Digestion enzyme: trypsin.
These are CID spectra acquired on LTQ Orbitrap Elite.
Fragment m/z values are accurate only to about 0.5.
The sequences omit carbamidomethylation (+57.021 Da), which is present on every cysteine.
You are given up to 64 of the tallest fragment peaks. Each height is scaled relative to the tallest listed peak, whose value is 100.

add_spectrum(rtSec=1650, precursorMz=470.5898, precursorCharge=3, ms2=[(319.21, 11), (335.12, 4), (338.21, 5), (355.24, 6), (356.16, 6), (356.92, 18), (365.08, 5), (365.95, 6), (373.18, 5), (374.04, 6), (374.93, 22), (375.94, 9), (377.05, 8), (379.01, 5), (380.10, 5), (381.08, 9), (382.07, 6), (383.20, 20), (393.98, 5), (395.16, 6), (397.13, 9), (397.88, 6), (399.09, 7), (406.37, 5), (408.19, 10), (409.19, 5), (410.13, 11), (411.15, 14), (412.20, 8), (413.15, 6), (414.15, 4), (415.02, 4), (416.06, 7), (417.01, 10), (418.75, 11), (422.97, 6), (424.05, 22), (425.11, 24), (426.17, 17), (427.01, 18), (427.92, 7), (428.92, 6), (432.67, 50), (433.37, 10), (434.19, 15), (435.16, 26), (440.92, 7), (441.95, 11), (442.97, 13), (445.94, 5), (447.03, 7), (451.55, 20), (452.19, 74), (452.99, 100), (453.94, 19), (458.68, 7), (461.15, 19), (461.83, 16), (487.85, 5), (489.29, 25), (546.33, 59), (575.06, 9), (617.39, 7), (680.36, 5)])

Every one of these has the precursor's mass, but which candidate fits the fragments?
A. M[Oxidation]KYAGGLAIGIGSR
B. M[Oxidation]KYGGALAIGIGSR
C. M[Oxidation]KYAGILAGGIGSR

Result: C, M[Oxidation]KYAGILAGGIGSR. Ion types: b and y; matched: 7 for A, 8 for B and 10 for C.

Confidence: fairly high, 95%
Interpreted peaks: 452.19 is b9-H2O 2+, 546.33 is y6, 432.67 is b8 2+, 489.29 is y5, 411.15 is a3, 319.21 is y3, 575.06 is b12 2+, 617.39 is y7, 680.36 is b6